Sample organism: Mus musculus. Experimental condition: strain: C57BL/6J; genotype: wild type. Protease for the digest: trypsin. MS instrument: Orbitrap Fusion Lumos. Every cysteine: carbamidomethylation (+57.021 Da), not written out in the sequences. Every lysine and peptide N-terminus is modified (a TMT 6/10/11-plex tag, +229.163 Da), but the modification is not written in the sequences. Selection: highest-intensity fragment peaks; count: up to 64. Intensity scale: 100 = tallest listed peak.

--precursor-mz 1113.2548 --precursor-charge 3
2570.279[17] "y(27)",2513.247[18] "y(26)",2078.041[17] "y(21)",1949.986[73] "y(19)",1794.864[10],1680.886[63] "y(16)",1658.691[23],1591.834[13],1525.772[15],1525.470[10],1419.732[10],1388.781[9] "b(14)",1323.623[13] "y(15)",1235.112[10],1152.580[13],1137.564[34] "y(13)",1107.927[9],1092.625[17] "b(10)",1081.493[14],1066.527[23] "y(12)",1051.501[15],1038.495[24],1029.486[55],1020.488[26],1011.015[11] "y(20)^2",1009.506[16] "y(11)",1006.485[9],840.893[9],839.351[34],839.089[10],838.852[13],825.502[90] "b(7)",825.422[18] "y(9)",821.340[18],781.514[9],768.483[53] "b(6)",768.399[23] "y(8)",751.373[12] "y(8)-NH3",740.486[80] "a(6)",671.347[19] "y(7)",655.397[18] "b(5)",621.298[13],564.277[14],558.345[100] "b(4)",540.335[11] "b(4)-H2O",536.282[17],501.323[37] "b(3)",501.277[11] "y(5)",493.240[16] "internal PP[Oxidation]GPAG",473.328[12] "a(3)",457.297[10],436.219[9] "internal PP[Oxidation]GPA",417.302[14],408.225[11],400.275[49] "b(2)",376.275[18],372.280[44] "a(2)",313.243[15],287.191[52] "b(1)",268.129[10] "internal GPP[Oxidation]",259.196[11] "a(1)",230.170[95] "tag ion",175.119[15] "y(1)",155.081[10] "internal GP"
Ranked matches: {"GLTGPIGPP[Oxidation]GPAGAPGDKGEAGPSGPP[Oxidation]GPTGAR": "70%"}
Precursor neutral mass: 3336.743 Da